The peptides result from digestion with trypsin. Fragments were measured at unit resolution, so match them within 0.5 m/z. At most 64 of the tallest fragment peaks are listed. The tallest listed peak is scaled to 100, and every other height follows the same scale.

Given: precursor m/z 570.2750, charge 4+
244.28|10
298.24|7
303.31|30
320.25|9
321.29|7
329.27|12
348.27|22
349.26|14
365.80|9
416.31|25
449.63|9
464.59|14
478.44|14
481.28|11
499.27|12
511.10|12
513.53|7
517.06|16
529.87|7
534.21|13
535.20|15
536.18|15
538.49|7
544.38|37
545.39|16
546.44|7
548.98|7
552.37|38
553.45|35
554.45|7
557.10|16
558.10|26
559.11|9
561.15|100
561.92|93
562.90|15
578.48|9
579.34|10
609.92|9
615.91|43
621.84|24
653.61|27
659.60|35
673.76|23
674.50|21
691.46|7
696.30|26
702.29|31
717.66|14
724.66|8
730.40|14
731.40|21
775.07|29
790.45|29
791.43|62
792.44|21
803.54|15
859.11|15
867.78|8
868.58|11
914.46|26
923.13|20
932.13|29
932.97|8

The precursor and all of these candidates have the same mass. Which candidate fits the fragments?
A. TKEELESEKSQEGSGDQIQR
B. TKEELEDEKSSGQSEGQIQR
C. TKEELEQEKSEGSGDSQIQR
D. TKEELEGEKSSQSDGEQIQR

D, i.e. TKEELEGEKSSQSDGEQIQR.

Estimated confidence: confident
Peak annotations: 303.31 is y2+ | 365.80 is b6++ or y6++ | 416.31 is y3+ | 544.38 is y4+ | 545.39 is y4+ 13C | 609.92 is b11++ | 659.60 is b18+++ | 702.29 is b19+++ | 717.66 is b13++ | 730.40 is y6+ or b6+ | 775.07 is y14++ or b14++ | 803.54 is b15++ | 914.46 is y8-H2O+ | 932.13 is b17++